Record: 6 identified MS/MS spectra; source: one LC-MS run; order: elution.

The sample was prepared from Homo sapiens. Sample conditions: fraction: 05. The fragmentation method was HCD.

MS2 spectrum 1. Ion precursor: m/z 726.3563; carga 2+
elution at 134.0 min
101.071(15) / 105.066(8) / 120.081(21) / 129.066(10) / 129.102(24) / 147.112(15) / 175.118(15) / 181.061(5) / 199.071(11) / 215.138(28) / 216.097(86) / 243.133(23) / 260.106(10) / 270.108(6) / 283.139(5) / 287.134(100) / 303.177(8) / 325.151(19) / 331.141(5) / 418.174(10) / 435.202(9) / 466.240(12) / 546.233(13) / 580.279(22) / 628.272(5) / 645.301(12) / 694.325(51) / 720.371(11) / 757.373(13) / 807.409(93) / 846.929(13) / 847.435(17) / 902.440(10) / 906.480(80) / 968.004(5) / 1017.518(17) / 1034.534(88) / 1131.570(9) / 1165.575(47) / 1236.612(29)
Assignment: TNAMQVINNYQR
Certainty: 0.99
Alternative assignments: none
Modifications: none
Mass error: -0.4 ppm
Explained intensity: 73%
Identified fragments:
y1+	175.12
y2+	303.18
y3+	466.24
y4+	580.28
y5+	694.33
y6+	807.41
y7+	906.48
y8+	1034.53
y9+	1165.58
y10+	1236.61
b2+	216.10
b3+	287.13
b4+	418.17
b5+	546.23
b6+	645.30
b2-NH3+	199.07
b3-NH3+	270.11
b6-NH3+	628.27
internal MQ	260.11
internal AMQ	331.14
imm. Q	101.07

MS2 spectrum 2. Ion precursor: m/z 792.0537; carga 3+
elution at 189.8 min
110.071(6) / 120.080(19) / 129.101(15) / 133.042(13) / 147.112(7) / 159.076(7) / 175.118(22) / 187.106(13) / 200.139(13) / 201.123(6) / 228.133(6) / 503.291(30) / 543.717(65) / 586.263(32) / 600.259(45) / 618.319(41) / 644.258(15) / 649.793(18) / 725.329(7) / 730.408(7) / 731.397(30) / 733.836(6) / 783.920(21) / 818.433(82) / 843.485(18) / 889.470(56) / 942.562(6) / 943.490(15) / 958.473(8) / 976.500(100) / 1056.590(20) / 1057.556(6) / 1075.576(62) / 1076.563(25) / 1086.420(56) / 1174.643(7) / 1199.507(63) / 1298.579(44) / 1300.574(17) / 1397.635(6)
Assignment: C(cam)AQFHPTEDLVVSASLDQTVR isolated at M+1
Certainty: 0.90
Alternative assignments: none
Modifications: carbamidomethylation on C1
Explained intensity: 79%
Identified fragments:
y1+	175.12
y4+	503.29
y5+	618.32
y6+	731.40
y7+	818.43
y8+	889.47
y9+	976.50
y10+	1075.58
y11+	1174.64
b5+	644.26
b9+	1086.42
b9++	543.72
b10+	1199.51
b10++	600.26
b11+	1298.58
b11++	649.79
b12+	1397.64
y10-H2O+	1057.56
b13-H2O++	733.84
a1+	133.04
internal SA	159.08
internal VS	187.11
internal SL	201.12
imm. H	110.07
imm. F	120.08

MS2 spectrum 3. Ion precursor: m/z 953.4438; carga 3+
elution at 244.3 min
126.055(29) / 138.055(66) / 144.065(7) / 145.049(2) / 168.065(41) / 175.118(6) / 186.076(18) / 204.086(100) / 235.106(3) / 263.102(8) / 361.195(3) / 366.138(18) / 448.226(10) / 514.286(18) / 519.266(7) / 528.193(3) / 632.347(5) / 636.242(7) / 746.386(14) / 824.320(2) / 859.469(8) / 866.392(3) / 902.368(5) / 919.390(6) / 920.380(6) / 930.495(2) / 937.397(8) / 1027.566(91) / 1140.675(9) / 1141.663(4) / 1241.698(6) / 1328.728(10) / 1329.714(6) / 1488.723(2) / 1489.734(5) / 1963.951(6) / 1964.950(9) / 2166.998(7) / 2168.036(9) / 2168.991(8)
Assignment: (carb)-M(ox)SNSYPRDFVNC(cam)STLPALNLASWR
Certainty: 0.90
Alternative assignments: none
Modifications: carbamylation on the N-terminus, oxidation on M1 and carbamidomethylation on C12
Mass error: -6.3 ppm
Explained intensity: 34%
Identified fragments:
y1+	175.12
y2+	361.20
y3+	448.23
y4+	519.27
y5+	632.35
y6+	746.39
y7+	859.47
y8+	930.50
y9+	1027.57
y9++	514.29
y11+	1241.70
y12+	1328.73
y17+	1963.95
y17+ isotope	1964.95

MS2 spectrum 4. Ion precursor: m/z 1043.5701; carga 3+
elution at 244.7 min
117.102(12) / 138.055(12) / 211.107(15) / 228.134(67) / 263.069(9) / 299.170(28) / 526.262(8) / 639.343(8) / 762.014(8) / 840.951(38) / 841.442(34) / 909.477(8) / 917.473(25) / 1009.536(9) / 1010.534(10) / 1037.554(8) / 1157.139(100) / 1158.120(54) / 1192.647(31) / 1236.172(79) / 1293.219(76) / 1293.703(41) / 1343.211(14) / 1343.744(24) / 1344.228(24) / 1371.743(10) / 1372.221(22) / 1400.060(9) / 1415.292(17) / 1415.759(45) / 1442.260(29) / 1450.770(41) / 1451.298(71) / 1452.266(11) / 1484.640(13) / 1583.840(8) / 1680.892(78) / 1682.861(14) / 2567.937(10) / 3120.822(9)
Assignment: VQASGTLSAPVVSIHPPQLTVQPGQLAEFR isolated at M+1
Certainty: 0.90
Alternative assignments: none
Modifications: none
Explained intensity: 57%
Identified fragments:
y8+	917.47
y14+	1583.84
y15+	1680.89
y15++	840.95
y16++	909.48
y18++	1009.54
y21++	1157.14
y22++	1192.65
y23++	1236.17
y25++	1343.21
y26++	1371.74
y28++	1450.77
b2+	228.13
b3+	299.17
y28-NH3++	1442.26
b2-NH3+	211.11
b6-H2O+	526.26
b7-H2O+	639.34
b14-NH3+	1293.70
precursor-NH3+++	1037.55

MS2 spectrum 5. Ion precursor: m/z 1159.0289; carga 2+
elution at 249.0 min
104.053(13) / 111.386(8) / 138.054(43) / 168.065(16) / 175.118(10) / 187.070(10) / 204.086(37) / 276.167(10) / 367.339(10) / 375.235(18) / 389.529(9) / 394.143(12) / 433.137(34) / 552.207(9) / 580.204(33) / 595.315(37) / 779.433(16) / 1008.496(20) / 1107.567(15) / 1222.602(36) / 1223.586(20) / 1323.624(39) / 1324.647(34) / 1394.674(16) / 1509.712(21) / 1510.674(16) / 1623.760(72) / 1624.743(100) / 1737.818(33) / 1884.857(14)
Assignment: DAMDFINDATDVNDALGYVTR isolated at M+1
Certainty: 0.90
Alternative assignments: none
Modifications: none
Explained intensity: 55%
Identified fragments:
y1+	175.12
y2+	276.17
y3+	375.24
y5+	595.32
y7+	779.43
y9+	1008.50
y10+	1107.57
y11+	1222.60
y12+	1323.62
y13+	1394.67
y14+	1509.71
y15+	1623.76
b2+	187.07
b4+	433.14
b5+	580.20
a5+	552.21
internal MDF	394.14
imm. M	104.05

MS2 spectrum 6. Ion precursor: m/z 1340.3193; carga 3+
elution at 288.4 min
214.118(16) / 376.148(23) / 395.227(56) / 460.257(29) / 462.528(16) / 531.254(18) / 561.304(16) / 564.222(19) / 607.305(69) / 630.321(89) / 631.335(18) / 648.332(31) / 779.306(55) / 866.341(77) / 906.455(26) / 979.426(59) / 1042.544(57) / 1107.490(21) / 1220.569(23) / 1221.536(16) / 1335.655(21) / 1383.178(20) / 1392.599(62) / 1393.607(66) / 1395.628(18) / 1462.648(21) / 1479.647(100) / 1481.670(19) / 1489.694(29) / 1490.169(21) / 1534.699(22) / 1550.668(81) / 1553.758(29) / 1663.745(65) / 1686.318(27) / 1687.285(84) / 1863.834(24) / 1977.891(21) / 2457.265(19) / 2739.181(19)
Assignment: AAAFVTSPPLSPDPTTPDYINSLLASGDLQLSGSAHC(cam)TF
Certainty: 0.90
Alternative assignments: none
Modifications: carbamidomethylation on C37
Mass error: +1.4 ppm
Explained intensity: 74%
Identified fragments:
y4+	564.22
y7+	779.31
y8+	866.34
y9+	979.43
y10+	1107.49
y11+	1220.57
y13+	1392.60
y14+	1479.65
y15+	1550.67
y16+	1663.75
y26++	1383.18
y32++	1686.32
b3+	214.12
b5+	460.26
b6+	561.30
b7+	648.33
b11+	1042.54
b16+	1553.76
y14-NH3+	1462.65
b7-H2O+	630.32
internal PDY	376.15
internal SPPL	395.23
internal PPLSPD	607.31
y13+ isotope	1393.61